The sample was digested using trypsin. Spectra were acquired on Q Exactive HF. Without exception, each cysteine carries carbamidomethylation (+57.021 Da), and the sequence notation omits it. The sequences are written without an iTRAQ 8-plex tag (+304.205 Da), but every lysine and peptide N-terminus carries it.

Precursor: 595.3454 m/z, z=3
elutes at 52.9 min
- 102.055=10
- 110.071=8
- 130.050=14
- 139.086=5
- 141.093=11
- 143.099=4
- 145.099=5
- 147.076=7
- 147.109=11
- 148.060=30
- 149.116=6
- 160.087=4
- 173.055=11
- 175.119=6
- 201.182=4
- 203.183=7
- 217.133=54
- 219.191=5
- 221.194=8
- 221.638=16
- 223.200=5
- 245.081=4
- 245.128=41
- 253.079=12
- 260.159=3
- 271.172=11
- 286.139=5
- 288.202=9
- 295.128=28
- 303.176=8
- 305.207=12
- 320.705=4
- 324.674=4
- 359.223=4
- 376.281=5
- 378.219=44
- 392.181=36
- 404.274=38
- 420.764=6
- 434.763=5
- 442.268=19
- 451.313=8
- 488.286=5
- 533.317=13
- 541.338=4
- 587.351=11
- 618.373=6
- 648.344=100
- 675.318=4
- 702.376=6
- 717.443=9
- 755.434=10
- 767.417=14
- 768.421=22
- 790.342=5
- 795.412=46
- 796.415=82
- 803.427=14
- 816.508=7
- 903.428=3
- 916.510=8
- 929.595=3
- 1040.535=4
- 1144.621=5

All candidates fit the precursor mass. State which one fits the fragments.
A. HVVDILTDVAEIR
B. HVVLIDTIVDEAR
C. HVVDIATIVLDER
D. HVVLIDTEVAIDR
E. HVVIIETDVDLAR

Result: A, HVVDILTDVAEIR.

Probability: 99%
Fragment ions:
| m/z | ion |
|---|---|
| 175.12 | y1 |
| 288.20 | y2 |
| 488.29 | y4 |
| 587.35 | y5 |
| 702.38 | y6 |
| 803.43 | y7 |
| 916.51 | y8 |
| 1144.62 | y10 |
| 442.27 | b1 |
| 221.64 | b1^2 |
| 541.34 | b2 |
| 271.17 | b2^2 |
| 320.71 | b3^2 |
| 755.43 | b4 |
| 378.22 | b4^2 |
| 434.76 | b5^2 |
| 286.14 | int DVA |
| 102.06 | E immonium |
| 110.07 | H immonium |